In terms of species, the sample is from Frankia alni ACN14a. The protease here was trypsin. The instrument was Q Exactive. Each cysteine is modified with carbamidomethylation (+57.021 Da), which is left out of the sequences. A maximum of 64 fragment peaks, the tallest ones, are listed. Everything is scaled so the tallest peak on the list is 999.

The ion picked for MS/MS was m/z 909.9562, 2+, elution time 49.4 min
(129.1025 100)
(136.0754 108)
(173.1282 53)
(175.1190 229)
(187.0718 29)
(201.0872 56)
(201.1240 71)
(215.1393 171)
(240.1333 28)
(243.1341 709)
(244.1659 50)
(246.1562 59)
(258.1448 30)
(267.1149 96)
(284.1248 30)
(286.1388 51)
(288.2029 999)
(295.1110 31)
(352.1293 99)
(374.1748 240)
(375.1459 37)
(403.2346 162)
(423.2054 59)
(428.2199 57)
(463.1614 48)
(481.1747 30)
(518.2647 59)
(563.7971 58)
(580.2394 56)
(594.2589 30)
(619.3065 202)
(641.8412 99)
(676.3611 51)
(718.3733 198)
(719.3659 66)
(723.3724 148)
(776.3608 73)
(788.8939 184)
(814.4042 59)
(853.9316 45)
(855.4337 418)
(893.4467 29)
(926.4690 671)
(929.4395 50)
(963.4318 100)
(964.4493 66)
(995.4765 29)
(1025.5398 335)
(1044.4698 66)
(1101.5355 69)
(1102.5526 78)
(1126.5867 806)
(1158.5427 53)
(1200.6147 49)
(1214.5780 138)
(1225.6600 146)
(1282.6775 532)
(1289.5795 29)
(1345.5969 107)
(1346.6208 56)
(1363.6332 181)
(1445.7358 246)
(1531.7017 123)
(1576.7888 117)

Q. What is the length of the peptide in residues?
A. A total of 16 residues.

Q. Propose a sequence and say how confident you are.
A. IEMYGVTVAHVTDDLR
Certainty: 99%

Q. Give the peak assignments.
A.
ion	m/z
imm. Y	136.0754
VT-CO internal	173.1282
y1	175.1190
VT internal	201.1240
a2	215.1393
GVT-H2O internal	240.1333
b2	243.1341
GVT internal	258.1448
MY-CO internal	267.1149
y2	288.2029
MY internal	295.1110
b3	374.1748
y3	403.2346
EMYG internal	481.1747
y10++	563.7971
b5	594.2589
y5	619.3065
y12++	641.8412
y6	718.3733
y13++	723.3724
b7-H2O	776.3608
y14++	788.8939
y7	855.4337
b8	893.4467
y8	926.4690
y9	1025.5398
b10	1101.5355
y10	1126.5867
b11	1200.6147
y11	1225.6600
y12	1282.6775
y13	1445.7358
b14	1531.7017
y14	1576.7888

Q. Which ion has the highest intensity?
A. What appears at m/z 288.2029 is y2, namely the last 2 residues (LR), charge 1+.

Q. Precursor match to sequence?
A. With a calculated m/z of 909.9564, the error comes to -0.2 ppm.

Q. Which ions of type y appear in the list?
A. y1, y2, y3, y5, y6, y7, y8, y9, y10, y11, y12, y13 and y14.

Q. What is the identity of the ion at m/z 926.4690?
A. The peak at m/z 926.4690 belongs to y8, i.e. the last 8 residues (AHVTDDLR), charge 1+.